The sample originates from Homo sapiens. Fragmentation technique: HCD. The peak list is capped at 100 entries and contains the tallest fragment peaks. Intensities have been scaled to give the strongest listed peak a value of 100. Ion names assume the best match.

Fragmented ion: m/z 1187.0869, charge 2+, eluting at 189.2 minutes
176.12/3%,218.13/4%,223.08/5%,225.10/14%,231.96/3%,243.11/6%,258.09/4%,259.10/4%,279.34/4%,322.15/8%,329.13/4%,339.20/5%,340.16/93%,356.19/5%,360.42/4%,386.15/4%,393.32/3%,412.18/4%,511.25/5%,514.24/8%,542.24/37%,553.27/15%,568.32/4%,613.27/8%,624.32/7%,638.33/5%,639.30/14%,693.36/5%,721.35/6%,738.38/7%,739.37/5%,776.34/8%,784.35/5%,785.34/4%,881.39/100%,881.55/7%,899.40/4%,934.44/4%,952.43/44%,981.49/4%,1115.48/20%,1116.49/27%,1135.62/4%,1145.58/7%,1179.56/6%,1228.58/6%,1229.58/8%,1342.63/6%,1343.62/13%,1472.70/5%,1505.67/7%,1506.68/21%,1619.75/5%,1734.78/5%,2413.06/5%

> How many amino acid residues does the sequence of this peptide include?
The peptide is 23 residues long.

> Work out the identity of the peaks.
[(243.11, "y2 +SH"), (340.16, "y3 +P"), (553.27, "y6 +GGV"), (624.32, "y7 +A"), (784.35, "y8 +C[Carbamidomethyl]"), (881.39, "y9 +P"), (952.43, "y10 +A"), (1115.48, "y11 +Y"), (1228.58, "y12 +L"), (1342.63, "y13 +N"), (1505.67, "y14 +Y"), (1145.58, "b11"), (225.10, "y2-H2O"), (322.15, "y3-H2O"), (934.44, "y10-H2O"), (511.25, "b6-NH3"), (738.38, "b8-NH3"), (258.09, "int PC[Carbamidomethyl]"), (259.10, "int GNS"), (329.13, "int APC[Carbamidomethyl]"), (386.15, "int PC[Carbamidomethyl]AG"), (542.24, "int PC[Carbamidomethyl]AGGV"), (1116.49, "y11 isotope"), (1229.58, "y12 isotope")]

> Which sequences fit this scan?
IVGNSGLNIYNLYAPC[Carbamidomethyl]AGGVPSH
Confidence: high, 98%
Runners-up: none found

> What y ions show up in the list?
y2, y3, y6, y7, y8, y9, y10, y11, y12, y13 and y14.

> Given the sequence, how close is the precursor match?
Calculated m/z: 1187.0864; error: +0.4 ppm.